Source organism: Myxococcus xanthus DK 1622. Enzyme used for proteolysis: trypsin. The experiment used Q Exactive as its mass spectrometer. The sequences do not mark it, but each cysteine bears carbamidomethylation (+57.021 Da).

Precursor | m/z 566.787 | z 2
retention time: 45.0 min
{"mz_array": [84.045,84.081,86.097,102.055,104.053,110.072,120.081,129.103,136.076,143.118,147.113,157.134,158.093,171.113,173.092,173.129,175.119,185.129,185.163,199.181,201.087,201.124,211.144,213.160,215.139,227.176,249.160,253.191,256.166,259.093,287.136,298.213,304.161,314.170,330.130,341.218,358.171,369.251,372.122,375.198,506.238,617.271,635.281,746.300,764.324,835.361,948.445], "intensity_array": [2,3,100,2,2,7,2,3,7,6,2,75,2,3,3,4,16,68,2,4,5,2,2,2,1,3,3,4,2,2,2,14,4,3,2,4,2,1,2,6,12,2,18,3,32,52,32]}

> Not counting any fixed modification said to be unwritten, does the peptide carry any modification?
No, none to report.

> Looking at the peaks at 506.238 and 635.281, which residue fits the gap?
A residue mass of 129.043, that of glutamate (E), matches the observed gap of 129.043.

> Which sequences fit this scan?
{"ALLAEEMAER": "99%"}

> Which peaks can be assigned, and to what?
y1 175.119, y2 304.161, y3 375.198, y4 506.238, y5 635.281, y6 764.324, y7 835.361, y8 948.445, b2 185.129, b3 298.213, b4 369.251, y1-NH3 158.093, y2-NH3 287.136, y3-NH3 358.171, y5-H2O 617.271, a2 157.134, int. AE-CO 173.092, int. LL-CO 199.181, int. AE 201.087, int. LL 227.176, int. EE 259.093, int. LAE 314.170, int. AEE 330.130, imm E-H2O 84.045, imm L/I 86.097, imm E 102.055, imm M 104.053

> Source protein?
Dipeptidyl-peptidase (MXAN_2498, Q1D9F6), residues 273 to 282.

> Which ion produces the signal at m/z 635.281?
That's y5 at m/z 635.281, in other words the last 5 residues (EMAER), charge 1+.